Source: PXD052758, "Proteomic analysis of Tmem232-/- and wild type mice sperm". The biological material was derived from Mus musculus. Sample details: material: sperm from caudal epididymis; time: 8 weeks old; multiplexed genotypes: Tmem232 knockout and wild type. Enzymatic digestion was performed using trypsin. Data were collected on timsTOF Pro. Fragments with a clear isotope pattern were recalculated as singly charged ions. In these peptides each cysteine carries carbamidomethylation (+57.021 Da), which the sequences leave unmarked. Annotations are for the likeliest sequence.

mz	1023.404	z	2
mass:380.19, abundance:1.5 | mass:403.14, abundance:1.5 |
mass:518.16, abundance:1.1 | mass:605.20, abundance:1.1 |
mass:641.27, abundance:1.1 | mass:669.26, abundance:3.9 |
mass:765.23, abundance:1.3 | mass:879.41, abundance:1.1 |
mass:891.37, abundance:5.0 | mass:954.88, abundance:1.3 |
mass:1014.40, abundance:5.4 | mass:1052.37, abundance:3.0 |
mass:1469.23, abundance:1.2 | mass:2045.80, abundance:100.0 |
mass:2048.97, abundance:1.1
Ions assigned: p = 2045.80, p-H2O++ = 1014.40, b5 = 669.26, y9 = 1052.37, b3 = 380.19, y3 = 403.14, y6 = 765.23, y16++ = 954.88, y5 = 605.20, b7 = 879.41, y4 = 518.16, a5 = 641.27
Sequence: HLEECPLDSSLCSDHSC
Match confidence: high
Modifications: only the fixed ones
Monoisotopic mass: 2044.7925 Da
From protein: Protein MENT (Ment, Q569E4)
Protein's organism: Mus musculus
Observed mass: 2044.793 Da
Cleavage: one end was not made by the enzyme
Order not shown by the fragments: L2-E3, E4-C5, P6-L7, S9-L11, H15-C17